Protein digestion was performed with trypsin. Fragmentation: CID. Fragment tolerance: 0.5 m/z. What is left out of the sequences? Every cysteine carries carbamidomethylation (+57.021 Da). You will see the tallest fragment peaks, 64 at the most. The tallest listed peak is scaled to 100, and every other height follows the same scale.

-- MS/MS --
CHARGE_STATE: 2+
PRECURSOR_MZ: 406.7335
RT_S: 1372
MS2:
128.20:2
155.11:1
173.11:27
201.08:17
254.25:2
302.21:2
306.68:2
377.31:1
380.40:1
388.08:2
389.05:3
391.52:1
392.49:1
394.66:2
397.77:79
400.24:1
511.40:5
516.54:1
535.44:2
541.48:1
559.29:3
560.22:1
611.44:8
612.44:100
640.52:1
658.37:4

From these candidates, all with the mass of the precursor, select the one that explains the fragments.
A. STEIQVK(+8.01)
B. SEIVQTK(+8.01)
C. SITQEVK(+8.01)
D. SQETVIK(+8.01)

The answer is C. Looking at matched b and y ions, we get 4 for A, 2 for B, 9 for C and 2 for D.

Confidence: very strong, 98%
Matched peaks:
* 155.11 = y1
* 173.11 = a2
* 201.08 = b2
* 254.25 = y2
* 397.77 = precursor-H2O^2
* 511.40 = y4
* 559.29 = b5
* 560.22 = b5 iso1
* 612.44 = y5
* 658.37 = b6